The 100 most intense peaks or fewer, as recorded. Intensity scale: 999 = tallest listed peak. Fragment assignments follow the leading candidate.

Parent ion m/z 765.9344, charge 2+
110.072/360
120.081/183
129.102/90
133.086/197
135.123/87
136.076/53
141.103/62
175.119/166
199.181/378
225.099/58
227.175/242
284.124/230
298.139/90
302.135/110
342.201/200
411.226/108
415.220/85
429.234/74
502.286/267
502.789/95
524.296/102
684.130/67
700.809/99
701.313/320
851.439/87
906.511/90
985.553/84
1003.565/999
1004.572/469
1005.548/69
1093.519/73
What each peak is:
* 110.072 = Imm-H
* 120.081 = Imm-F
* 135.123 = y1-H2O
* 199.181 = a2
* 225.099 = int SH
* 227.175 = b2
* 284.124 = int DSV-H2O
* 302.135 = int DSV
* 342.201 = b3
* 411.226 = b4-H2O
* 415.220 = int LDSV
* 429.234 = b4
* 502.286 = y9^2
* 502.789 = y9^2+i
* 524.296 = y4
* 906.511 = y8
* 985.553 = y9-H2O
* 1003.565 = y9
* 1004.572 = y9+i
Best hit: LLDSVPPTAISHFK(+6) (90%)
Mods: a heavy SILAC label on K14
Calculated mass: 1529.8549 Da
Error: -0.4 ppm
Matched intensity: 75%
Backbone bonds with an ion: 6 of 13
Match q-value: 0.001
Neutral mass: 1529.854 Da

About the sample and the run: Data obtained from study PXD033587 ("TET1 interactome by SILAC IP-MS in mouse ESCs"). Sample organism: Mus musculus. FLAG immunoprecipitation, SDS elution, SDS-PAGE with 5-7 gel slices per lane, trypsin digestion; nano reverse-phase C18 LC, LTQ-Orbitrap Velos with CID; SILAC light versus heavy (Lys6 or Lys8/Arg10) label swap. Conditions of this sample: material: embryonic stem cells; silac mix: Tet1 FLAG IP (light) vs empty vector IP (heavy). Enzymatic digestion was performed using trypsin. Fragment spectra were generated by HCD and measured on LTQ Orbitrap Velos.